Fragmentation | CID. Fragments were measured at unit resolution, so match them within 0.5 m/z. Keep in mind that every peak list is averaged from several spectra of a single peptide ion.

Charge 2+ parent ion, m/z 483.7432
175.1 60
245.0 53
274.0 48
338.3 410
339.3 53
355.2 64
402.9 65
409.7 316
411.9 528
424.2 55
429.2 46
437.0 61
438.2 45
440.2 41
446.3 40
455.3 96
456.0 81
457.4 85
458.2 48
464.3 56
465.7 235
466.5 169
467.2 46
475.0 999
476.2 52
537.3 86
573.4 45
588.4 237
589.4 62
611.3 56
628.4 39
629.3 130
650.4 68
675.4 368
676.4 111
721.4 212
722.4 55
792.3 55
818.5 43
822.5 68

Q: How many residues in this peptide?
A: 8 residues.

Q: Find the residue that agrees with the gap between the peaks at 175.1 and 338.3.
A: The step is 163.2; tyrosine (Y) has residue mass 163.1 and matches it.

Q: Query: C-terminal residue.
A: Arginine (R).

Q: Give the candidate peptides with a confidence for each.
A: GSFSLHYR - high

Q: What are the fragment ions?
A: 175.1: y1 | 338.3: y2 | 411.9: y6^2 | 455.3: y7^2 | 457.4: y3-18 | 464.3: a5 | 475.0: p-18^2 | 588.4: y4 | 589.4: y4 13C | 611.3: b6-18 | 629.3: b6 | 675.4: y5 | 676.4: y5 13C | 792.3: b7 | 822.5: y6

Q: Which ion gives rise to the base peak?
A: That peak, m/z 475.0, is p-18^2: the whole peptide after loss of water.

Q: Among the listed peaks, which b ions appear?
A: b6 and b7.

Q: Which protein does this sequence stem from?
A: Integration host factor subunit beta (ihfB, P0A6Y1), residues 49 to 56.